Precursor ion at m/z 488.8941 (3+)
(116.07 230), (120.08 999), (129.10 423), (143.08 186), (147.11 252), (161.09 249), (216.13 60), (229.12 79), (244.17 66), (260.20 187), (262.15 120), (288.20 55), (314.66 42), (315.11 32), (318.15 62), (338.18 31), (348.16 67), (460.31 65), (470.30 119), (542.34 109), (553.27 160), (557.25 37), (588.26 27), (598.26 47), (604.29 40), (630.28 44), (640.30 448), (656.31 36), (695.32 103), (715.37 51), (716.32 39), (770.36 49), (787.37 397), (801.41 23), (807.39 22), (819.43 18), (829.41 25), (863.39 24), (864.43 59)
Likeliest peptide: FANHSVNPNCYAK (prob. 0.90)
PTMs: none; Molecular formula: C64H93N19O19S; Calculated monoisotopic mass: 1463.6616 Da; Intensity explained: 40%; Backbone bonds with an ion: 5 of 12; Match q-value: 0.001; Order not fixed by the main ion series: F1-S5, N9-A12
Explained peaks:
(116.07 230) ?, (120.08 999) F immonium, (129.10 423) y(1)-H2O, (143.08 186) ?, (147.11 252) y(1), (161.09 249) ?, (216.13 60) ?, (229.12 79) ?, (244.17 66) ?, (260.20 187) ?, (262.15 120) ?, (288.20 55) ?, (314.66 42) ?, (315.11 32) internal PNC, (318.15 62) ?, (338.18 31) ?, (348.16 67) y(6)²⁺, (460.31 65) ?, (470.30 119) ?, (542.34 109) ?, (553.27 160) ?, (557.25 37) b(5), (588.26 27) ?, (598.26 47) y(5), (604.29 40) ?, (630.28 44) ?, (640.30 448) ?, (656.31 36) b(6), (695.32 103) y(6), (715.37 51) ?, (716.32 39) ?, (770.36 49) b(7), (787.37 397) ?, (801.41 23) ?, (807.39 22) ?, (819.43 18) ?, (829.41 25) ?, (863.39 24) ?, (864.43 59) ?

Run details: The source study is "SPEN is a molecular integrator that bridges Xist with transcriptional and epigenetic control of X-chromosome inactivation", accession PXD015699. Species: Mus musculus. The sample: material: nuclear extract; extract: GFP-trap immunoprecipitate. Digestion protease: trypsin. Instrument and fragmentation method: Q Exactive HF-X, HCD.